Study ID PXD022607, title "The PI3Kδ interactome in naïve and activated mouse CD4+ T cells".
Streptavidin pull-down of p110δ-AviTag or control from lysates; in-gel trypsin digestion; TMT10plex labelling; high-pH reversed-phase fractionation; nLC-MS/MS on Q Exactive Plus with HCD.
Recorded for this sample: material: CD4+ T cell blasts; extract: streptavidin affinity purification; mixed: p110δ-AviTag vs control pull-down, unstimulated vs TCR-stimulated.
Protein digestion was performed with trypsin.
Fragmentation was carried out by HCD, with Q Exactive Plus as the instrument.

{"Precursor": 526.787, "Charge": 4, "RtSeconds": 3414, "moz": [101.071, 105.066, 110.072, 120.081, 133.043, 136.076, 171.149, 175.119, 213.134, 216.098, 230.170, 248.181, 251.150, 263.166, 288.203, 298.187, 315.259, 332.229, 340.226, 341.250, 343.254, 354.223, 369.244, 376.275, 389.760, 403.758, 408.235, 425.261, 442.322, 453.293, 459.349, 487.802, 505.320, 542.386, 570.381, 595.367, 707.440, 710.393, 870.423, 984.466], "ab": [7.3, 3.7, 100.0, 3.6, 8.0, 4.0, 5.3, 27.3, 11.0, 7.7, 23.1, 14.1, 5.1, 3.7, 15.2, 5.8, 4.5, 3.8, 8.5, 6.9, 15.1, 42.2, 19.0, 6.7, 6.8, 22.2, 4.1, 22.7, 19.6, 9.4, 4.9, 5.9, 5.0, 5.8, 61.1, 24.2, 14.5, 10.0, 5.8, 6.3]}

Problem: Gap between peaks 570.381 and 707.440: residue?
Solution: With a residue mass of 137.059, histidine (H) matches the gap of 137.059.

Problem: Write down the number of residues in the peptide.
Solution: 16 amino acid residues.

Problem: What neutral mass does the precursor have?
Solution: It comes to 2103.119 Da, via (m/z − 1.00728) × 4.

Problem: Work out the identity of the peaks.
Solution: 175.119 is y1 +R | 288.203 is y2 +L | 425.261 is y3 +H | 213.134 is y3++ | 595.367 is y5 +GL | 298.187 is y5++ | 710.393 is y6 +D | 870.423 is y7 +C(+57.02) | 984.466 is y8 +N | 343.254 is b1 +(+229.16)-L | 442.322 is b2 +V | 570.381 is b3 +Q | 707.440 is b4 +H | 354.223 is b4++ | 403.758 is b5++ +V | 453.293 is b6++ +V | 408.235 is y3-NH3 | 487.802 is b7-H2O++ | 315.259 is a1 | 542.386 is a3 | 216.098 is int(SQ) | 251.150 is int(LH) | 101.071 is imm. Q | 110.072 is imm. H | 133.043 is imm. C(cam) | 230.170 is intact tag

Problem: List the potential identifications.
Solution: (+229.16)-LVQHVVSQNC(+57.02)DGLHLR (near certain)